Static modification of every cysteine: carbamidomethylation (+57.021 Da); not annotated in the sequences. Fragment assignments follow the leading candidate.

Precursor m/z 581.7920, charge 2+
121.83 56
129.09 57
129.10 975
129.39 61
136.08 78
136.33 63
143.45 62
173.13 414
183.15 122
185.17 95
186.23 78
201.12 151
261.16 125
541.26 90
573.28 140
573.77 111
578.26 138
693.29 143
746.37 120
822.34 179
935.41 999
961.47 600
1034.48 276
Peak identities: {"y2": 261.16, "y5": 578.26, "y6": 693.29, "y7": 822.34, "y8": 935.41, "y9": 1034.48, "y1-H2O": 129.10, "p-NH3^2+": 573.28}
Peptide call: KVLEDADMNK - confident, 99%
Modified residues: none; Elemental formula: C48H83N13O18S; Precursor mass error: -0.5 ppm; Bonds covered: 6 of 9; Order taken from the database: A6-M8, N9-K10

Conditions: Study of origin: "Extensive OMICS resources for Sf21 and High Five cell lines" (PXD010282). Species listed for the study: Spodoptera frugiperda and Trichoplusia ni. Conditions of this sample: strain: High Five; material: cells; extract: tryptic peptides, high pH reversed-phase prefractionated; method: MaxQuant Andromeda peak list, HCD FTMS. Proteins were digested with trypsin. Multiply charged fragments may be listed at their singly charged m/z, since the data were charge-deconvoluted.